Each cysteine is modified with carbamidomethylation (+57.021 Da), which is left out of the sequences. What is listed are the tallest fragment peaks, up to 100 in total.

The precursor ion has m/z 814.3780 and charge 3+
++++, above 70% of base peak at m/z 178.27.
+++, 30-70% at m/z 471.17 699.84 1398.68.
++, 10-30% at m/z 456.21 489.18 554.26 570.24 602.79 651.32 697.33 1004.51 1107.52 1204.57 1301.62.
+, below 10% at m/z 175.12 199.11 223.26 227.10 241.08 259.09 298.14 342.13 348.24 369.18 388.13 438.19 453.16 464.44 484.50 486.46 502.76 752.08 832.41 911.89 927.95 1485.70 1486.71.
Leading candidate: (ac)-SEETVPEAASPPPPQGQPYFDR
How sure: highly likely
Competing matches: none in contention
Theoretical neutral mass: 2440.1183 Da | Matched intensity: 67% | Protein match: Adducin 2 (ADD2, A0A096N0H9) | Position in protein: 2-23 | Order not fixed by the main ion series: S1-E2, V5-A9, P14-Q17, P18-D21
Fragment ions: {"175.12": "y1", "199.11": "PE-CO internal", "227.10": "PE internal", "241.08": "b2-H2O", "259.09": "b2", "298.14": "PEA internal", "369.18": "PEAA internal", "388.13": "b3", "456.21": "PEAAS internal", "471.17": "b4-H2O", "489.18": "b4", "554.26": "y9^2+", "570.24": "b5-H2O", "602.79": "y10^2+", "651.32": "y11^2+", "697.33": "y5", "699.84": "y12^2+", "1107.52": "y9", "1204.57": "y10", "1301.62": "y11", "1398.68": "y12", "1485.70": "y13", "1486.71": "y13 13C"}

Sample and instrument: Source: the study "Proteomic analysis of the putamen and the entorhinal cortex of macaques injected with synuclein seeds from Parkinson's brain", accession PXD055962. Conditions of this sample: organism: Papio (baboon). Protease used: trypsin. Instrument: Orbitrap Fusion Lumos (fragmentation by HCD).